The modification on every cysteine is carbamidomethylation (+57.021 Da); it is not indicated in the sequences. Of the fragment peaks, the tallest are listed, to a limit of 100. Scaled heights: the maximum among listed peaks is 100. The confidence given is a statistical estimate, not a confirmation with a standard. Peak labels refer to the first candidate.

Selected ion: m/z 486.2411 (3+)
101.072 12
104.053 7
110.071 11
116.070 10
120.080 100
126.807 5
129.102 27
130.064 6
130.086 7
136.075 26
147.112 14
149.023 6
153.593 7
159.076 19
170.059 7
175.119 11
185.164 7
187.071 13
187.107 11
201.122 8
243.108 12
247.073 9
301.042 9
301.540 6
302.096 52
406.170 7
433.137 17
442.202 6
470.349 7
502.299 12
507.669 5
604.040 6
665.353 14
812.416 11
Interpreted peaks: 147.112 is y1 +K, 502.299 is y4 +NQI, 665.353 is y5 +Y, 812.416 is y6 +F, 187.071 is b2 +DA, 302.096 is b3 +D, 433.137 is b4 +M, 129.102 is y1-H2O, 130.086 is y1-NH3, 159.076 is a2, 243.108 is int(NQ), 247.073 is int(DM), 406.170 is int(YNQ), 101.072 is immonium Q, 104.053 is immonium M, 120.080 is immonium F, 136.075 is immonium Y
Peptide matches:
1. DADMVIFYNQIK - 0.99
Mods: none
Molecular formula: C66H101N15O20S
From protein: Alginate export domain-containing protein (NITMOv2_4425, A0A0K2GIM6)
Location: 294-305
Species: Nitrospira moscoviensis

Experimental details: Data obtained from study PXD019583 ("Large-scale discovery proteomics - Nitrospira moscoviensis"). The sample was taken from Nitrospira moscoviensis. The sample: run type: fraction series; strain: M-1; genome: NZ_CP011801.1; material: cells; medium: NOB mineral salts medium with nitrite; setting: membrane bioreactor, steady state; extract: soluble protein fraction, high pH reversed-phase fractionated; fraction: high pH fraction 6. The sample was digested using trypsin. The mass spectrometer was Q Exactive.